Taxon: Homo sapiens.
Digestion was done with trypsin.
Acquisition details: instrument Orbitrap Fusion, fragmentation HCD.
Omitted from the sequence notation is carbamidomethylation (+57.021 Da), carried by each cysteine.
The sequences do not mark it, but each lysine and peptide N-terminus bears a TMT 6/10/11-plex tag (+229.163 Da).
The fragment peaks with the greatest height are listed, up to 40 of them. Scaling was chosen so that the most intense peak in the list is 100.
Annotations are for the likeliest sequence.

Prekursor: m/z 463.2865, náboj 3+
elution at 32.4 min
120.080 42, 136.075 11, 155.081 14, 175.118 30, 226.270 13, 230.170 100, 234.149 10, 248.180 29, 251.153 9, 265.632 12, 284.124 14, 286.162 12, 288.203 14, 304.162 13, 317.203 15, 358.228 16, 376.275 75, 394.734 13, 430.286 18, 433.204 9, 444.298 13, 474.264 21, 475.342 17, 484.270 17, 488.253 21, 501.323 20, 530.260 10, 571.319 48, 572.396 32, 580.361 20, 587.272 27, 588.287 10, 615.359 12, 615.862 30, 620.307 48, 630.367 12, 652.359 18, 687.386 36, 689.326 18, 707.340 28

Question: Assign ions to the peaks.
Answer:
mz,ion
376.275,y1
475.342,y2
572.396,y3
251.153,b2^2
484.270,b2-NH3
652.359,b4-NH3
317.203,a1
120.080,immonium F
230.170,intact tag

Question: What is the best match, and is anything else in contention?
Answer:
- DRPAFPVK (0.98)

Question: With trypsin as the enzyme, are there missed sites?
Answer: No missed cleavages.

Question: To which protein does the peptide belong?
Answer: Chromatin assembly factor 1 subunit A (CHAF1A, Q13111), residues 23 to 30.